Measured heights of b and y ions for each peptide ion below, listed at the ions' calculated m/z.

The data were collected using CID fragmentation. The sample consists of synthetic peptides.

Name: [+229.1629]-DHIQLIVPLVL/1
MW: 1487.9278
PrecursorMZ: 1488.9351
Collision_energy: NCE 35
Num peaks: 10
482.2561 30 b2
595.3401 60 b3
723.3987 130 b4
836.4828 220 b5
949.5668 490 b6
1048.6353 999 b7
1144.7452 10 y10
1145.6880 10 b8
1258.7721 100 b9
1357.8405 310 b10

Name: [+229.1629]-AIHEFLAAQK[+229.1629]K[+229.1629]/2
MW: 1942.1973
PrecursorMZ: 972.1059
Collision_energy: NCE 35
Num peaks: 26
301.2073 210 b1
376.2757 250 y1
414.2914 549 b2
551.3503 430 b3
558.8789 20 y6(2+)
632.4131 140 y7(2+)
680.3929 739 b4
696.9344 140 y8(2+)
733.5336 470 y2
765.4639 629 y9(2+)
784.4717 330 b10(2+)
822.0059 509 y10(2+)
827.4613 619 b5
861.5922 490 y3
932.6293 999 y4
940.5453 879 b6
1003.6664 939 y5
1011.5825 719 b7
1082.6196 380 b8
1116.7505 619 y6
1210.6782 250 b9
1263.8190 919 y7
1392.8615 659 y8
1529.9204 789 y9
1567.9360 360 b10
1643.0045 130 y10

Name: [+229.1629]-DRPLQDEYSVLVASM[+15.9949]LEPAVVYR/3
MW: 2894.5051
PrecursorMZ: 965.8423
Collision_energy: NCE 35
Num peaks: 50
338.1823 50 y2
345.1971 40 b1
437.2507 70 y3
473.7715 30 y8(2+)
477.7639 100 b6(2+)
536.3191 30 y4
542.2852 60 b7(2+)
547.2892 10 y9(2+)
590.8052 20 y10(2+)
598.3510 20 b3
607.3562 20 y5
623.8169 30 b8(2+)
626.3237 30 y11(2+)
667.3329 90 b9(2+)
704.4090 739 y6
711.4351 10 b4
716.8671 390 b10(2+)
732.4000 10 y13(2+)
773.4092 420 b11(2+)
781.9342 20 y14(2+)
822.9434 719 b12(2+)
833.4516 300 y7
839.4937 60 b5
858.4619 589 b13(2+)
901.9779 300 b14(2+)
906.9819 70 y16(2+)
946.5356 330 y8
954.5206 30 b6
975.4956 80 b15(2+)
1029.0166 40 y18(2+)
1032.0377 480 b16(2+)
1093.5710 130 y9
1096.5590 999 b17(2+)
1145.0853 50 b18(2+)
1149.5879 20 y20(2+)
1180.6030 280 y10
1198.1144 20 y21(2+)
1230.1381 330 b20(2+)
1246.6266 40 b8
1251.6401 250 y11
1276.1649 50 y22(2+)
1279.6724 210 b21(2+)
1333.6586 60 b9
1350.7086 80 y12
1361.2040 90 b22(2+)
1432.7269 40 b10
1463.7926 20 y13
1545.8110 40 b11
1644.8794 50 b12
1715.9166 20 b13

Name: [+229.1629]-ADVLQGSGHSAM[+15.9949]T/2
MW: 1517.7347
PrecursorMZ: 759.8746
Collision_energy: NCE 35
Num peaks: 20
301.2073 15 b1
416.2343 166 b2
515.3027 106 b3
547.7932 227 b9(2+)
562.2290 45 y5
591.3093 424 b10(2+)
609.7746 30 y12(2+)
619.2504 166 y6
626.8278 288 b11(2+)
628.3867 151 b4
700.3455 999 b12(2+)
706.2825 136 y7
813.4668 30 b6
900.4988 91 b7
957.5203 106 b8
1004.4466 15 y10
1094.5792 106 b9
1103.5150 30 y11
1218.5419 15 y12
1252.6483 15 b11

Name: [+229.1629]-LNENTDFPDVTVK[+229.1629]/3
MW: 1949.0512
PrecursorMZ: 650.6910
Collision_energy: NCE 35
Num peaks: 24
338.2338 13 y4(2+)
343.2543 26 b1
376.2757 999 y1
395.7472 26 y5(2+)
444.2736 577 y6(2+)
457.2972 26 b2
475.3441 384 y2
517.8078 154 y7(2+)
575.3213 64 y8(2+)
576.3918 487 y3
586.3398 77 b3
625.8452 51 y9(2+)
675.4603 128 y4
682.8666 51 y10(2+)
700.3827 38 b4
747.3879 64 y11(2+)
790.4872 51 y5
801.4304 51 b5
804.4094 13 y12(2+)
887.5400 192 y6
916.4573 154 b6
1034.6084 26 y7
1063.5258 435 b7
1275.6055 26 b9

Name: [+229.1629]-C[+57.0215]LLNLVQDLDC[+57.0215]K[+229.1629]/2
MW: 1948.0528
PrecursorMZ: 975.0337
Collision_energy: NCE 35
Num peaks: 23
376.2757 130 y1
390.2009 270 b1
503.2849 260 b2
504.2551 20 y6(2+)
536.3064 999 y2
616.3690 340 b3
651.3333 180 y3
730.4119 629 b4
764.4174 719 y4
843.4960 749 b5
879.4443 350 y5
942.5644 769 b6
1007.5029 360 y6
1070.6229 230 b7
1106.5713 599 y7
1185.6499 739 b8
1219.6554 290 y8
1298.7340 160 b9
1333.6984 480 y9
1413.7609 769 b10
1446.7823 230 y10
1559.8665 160 y11
1573.7916 60 b11

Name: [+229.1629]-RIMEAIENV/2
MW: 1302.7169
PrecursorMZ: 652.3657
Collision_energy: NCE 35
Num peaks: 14
232.1292 10 y2
380.2229 50 b4(2+)
386.2713 20 b1
415.7414 40 b5(2+)
472.2834 90 b6(2+)
499.3554 10 b2
536.8047 430 b7(2+)
545.2930 30 y5
593.8262 999 b8(2+)
630.3959 140 b3
759.4385 40 b4
830.4756 50 b5
943.5596 110 b6
1072.6022 80 b7

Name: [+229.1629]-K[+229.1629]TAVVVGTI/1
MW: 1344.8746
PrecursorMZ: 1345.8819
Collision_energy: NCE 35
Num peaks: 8
587.3763 190 y6
688.4758 100 b2
759.4611 320 y8
858.5813 729 b4
957.6497 999 b5
1056.7181 969 b6
1113.7396 270 b7
1214.7872 310 b8

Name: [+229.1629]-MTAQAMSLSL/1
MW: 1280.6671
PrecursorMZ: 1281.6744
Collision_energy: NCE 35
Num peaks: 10
361.2107 12 b1
462.2584 81 b2
533.2955 128 b3
550.2905 46 y5
661.3541 453 b4
732.3912 639 b5
863.4316 755 b6
950.4637 871 b7
1063.5477 790 b8
1150.5798 999 b9

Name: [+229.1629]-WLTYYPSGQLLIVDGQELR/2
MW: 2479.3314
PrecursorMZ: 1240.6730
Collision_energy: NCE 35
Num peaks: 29
416.2495 130 b1
417.2456 20 y3
529.3336 170 b2
602.3256 669 y5
630.3813 230 b3
717.3526 80 y6
793.4446 370 b4
816.4210 130 y7
929.5051 180 y8
956.5079 669 b5
1042.5891 80 y9
1053.5607 20 b6
1140.5928 40 b7
1155.6732 90 y10
1197.6141 50 b8
1283.7318 20 y11
1325.6727 60 b9
1340.7533 60 y12
1427.7853 60 y13
1438.7568 60 b10
1524.8380 999 y14
1551.8409 110 b11
1664.9249 120 b12
1687.9014 340 y15
1763.9934 50 b13
1850.9647 120 y16
1879.0203 280 b14
1936.0417 10 b15
1952.0123 130 y17